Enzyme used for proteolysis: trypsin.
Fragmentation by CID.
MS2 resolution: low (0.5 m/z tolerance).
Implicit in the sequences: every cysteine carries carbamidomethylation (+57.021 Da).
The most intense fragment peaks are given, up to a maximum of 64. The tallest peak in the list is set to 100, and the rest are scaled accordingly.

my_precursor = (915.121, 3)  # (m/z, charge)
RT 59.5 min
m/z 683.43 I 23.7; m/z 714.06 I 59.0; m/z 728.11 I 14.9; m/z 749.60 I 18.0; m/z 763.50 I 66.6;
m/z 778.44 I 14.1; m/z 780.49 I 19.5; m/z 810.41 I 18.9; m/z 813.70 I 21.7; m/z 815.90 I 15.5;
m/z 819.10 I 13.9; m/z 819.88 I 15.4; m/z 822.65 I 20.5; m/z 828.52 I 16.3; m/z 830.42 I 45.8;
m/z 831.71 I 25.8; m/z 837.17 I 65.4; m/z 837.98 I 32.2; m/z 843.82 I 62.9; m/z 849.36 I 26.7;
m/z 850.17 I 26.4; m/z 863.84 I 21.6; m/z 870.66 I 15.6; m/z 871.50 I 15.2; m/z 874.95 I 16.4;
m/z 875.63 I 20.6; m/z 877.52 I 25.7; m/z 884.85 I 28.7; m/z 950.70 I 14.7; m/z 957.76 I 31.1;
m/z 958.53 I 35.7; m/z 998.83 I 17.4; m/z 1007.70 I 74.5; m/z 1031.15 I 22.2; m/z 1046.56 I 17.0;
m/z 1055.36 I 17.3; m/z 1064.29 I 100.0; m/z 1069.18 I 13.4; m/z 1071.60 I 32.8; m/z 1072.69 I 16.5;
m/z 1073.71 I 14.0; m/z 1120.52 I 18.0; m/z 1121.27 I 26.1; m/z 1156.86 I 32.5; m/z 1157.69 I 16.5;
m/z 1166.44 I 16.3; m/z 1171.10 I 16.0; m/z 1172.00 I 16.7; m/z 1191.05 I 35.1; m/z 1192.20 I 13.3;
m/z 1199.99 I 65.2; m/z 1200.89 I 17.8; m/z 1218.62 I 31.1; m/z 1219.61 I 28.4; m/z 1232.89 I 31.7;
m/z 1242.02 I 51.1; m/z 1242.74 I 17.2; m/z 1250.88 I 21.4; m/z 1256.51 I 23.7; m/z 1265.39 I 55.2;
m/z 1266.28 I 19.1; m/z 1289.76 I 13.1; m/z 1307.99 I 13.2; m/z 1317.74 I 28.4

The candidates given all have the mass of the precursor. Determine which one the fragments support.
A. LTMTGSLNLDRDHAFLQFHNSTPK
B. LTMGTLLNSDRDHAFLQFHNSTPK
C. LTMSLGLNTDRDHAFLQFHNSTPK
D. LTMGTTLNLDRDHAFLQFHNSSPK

Best fit: B

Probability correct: 99%
Peaks accounted for: y6+ = 683.43, y7+ = 830.42, y8+ = 958.53, y9+ = 1071.60, y10+ = 1218.62, y11+ = 1289.76, y12++ = 714.06, y16++ = 950.70, y17++ = 1007.70, y18++ = 1064.29, y19++ = 1120.52, y20++ = 1171.10, y22++ = 1265.39, y22+++ = 843.82, b10+ = 1046.56, b12+ = 1317.74, b13++ = 728.11, b14++ = 763.50, b15++ = 837.17, b17++ = 957.76, b18++ = 1031.15, b20++ = 1156.86, b22++ = 1250.88, b21++ or y21++ = 1199.99, y9+ isotope = 1072.69, y10+ isotope = 1219.61